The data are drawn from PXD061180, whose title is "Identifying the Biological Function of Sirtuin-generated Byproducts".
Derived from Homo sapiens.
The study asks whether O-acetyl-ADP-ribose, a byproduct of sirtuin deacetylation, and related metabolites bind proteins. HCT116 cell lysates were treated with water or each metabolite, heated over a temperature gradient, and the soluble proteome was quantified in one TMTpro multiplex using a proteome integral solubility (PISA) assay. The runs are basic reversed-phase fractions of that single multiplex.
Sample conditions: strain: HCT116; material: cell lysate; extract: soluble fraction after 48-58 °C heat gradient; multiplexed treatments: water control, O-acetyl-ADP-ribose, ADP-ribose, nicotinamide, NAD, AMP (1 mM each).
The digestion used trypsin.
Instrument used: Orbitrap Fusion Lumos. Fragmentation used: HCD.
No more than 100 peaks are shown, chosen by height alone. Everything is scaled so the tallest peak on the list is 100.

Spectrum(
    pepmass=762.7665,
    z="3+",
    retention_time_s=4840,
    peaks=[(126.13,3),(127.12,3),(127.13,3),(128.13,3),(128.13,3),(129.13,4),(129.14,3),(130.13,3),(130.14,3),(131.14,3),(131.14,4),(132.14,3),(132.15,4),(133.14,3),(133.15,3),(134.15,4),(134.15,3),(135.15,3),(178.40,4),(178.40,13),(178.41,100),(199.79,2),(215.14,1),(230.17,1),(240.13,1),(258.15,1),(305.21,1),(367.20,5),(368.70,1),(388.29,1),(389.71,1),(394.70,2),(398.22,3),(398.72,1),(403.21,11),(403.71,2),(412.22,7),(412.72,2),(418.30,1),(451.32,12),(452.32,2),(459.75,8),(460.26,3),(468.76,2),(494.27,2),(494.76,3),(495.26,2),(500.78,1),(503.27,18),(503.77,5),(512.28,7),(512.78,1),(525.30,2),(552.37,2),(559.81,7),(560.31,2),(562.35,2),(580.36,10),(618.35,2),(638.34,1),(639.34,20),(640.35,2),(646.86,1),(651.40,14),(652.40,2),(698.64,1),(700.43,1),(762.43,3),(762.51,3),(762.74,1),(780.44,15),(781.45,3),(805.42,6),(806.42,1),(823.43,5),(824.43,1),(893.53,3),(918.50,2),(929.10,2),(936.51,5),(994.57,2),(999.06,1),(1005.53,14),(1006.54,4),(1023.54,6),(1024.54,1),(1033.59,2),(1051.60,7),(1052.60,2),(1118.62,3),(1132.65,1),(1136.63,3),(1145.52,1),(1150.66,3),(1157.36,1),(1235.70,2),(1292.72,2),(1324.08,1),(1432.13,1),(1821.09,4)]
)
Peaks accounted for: 451.32 [y_1], 580.36 [y_2], 651.40 [y_3], 780.44 [y_4], 893.53 [y_5], 994.57 [y_6], 1051.60 [y_7], 1150.66 [y_8], 525.30 [b_2], 639.34 [b_3], 823.43 [b_5], 936.51 [b_6], 1023.54 [b_7], 1136.63 [b_8], 1235.70 [b_9], 1292.72 [b_10], 562.35 [y_2-18], 762.43 [y_4-18], 1033.59 [y_7-18], 1132.65 [y_8-18], 805.42 [b_5-18], 918.50 [b_6-18], 1005.53 [b_7-18], 1118.62 [b_8-18], 240.13 [int. VGT-18], 258.15 [int. VGT], 412.22 [int. NPSI], 305.21 [tag ion], 126.13 [reporter], 127.12 [reporter], 127.13 [reporter], 128.13 [reporter], 128.13 [reporter], 129.13 [reporter], 129.14 [reporter], 130.13 [reporter], 130.14 [reporter], 131.14 [reporter], 131.14 [reporter], 132.14 [reporter], 132.15 [reporter], 133.14 [reporter], 133.15 [reporter], 134.15 [reporter], 134.15 [reporter], 135.15 [reporter], 452.32 [y_1+i], 640.35 [b_3+i], 652.40 [y_3+i], 781.45 [y_4+i], 806.42 [b_5-18+i], 824.43 [b_5+i], 1006.54 [b_7-18+i], 1024.54 [b_7+i], 1052.60 [y_7+i]
Candidate: (+304.21)-GYNPSISIVGTLEAEK(+304.21) - 99%
Calculated monoisotopic mass: 2285.2764 Da | Precursor error: +0.6 ppm | Source protein: Integrin alpha-6 (ITGA6, P23229) | Species: Homo sapiens | Neutral mass: 2285.278 Da | Specificity: one end was not made by the enzyme